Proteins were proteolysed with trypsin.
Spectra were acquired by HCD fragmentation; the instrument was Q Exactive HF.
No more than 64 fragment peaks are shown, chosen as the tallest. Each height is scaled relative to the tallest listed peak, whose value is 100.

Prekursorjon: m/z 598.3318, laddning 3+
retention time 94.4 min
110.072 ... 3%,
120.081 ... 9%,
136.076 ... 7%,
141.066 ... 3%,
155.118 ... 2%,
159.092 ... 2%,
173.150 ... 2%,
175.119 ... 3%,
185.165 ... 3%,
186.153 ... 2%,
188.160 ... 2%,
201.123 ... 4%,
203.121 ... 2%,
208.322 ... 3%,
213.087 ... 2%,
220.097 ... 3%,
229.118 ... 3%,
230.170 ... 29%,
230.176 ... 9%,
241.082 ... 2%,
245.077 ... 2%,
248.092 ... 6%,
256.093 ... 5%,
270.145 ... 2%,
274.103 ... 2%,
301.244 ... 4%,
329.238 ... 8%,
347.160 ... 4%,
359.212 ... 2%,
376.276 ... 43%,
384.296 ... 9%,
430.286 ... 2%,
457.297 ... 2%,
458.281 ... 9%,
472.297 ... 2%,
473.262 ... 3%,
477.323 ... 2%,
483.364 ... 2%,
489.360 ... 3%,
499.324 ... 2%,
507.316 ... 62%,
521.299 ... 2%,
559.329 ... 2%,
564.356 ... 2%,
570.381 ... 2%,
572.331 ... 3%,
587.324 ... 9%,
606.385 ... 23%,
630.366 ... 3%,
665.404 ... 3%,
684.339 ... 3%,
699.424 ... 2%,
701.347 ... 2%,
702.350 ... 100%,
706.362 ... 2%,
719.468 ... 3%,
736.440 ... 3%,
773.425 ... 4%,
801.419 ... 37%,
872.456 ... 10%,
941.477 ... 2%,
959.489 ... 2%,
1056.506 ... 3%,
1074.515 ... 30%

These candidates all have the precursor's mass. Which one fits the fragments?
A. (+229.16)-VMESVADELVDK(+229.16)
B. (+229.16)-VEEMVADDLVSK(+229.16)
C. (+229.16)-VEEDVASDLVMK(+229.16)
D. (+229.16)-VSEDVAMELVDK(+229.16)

Final answer: C, (+229.16)-VEEDVASDLVMK(+229.16).

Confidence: near certain, 99%
Fragment ions: 376.276 y1+ +K(+229.16), 507.316 y2+ +M, 606.385 y3+ +V, 719.468 y4+ +L, 329.238 b1+ +(+229.16)-V, 458.281 b2+ +E, 587.324 b3+ +E, 702.350 b4+ +D, 801.419 b5+ +V, 872.456 b6+ +A, 959.489 b7+ +S, 1074.515 b8+ +D, 684.339 b4-H2O+, 941.477 b7-H2O+, 1056.506 b8-H2O+, 301.244 a1+, 430.286 a2+, 559.329 a3+, 773.425 a5+, 201.123 int(DL-CO), 229.118 int(DL), 245.077 int(ED), 256.093 int(ASD-H2O), 274.103 int(ASD), 230.170 tag ion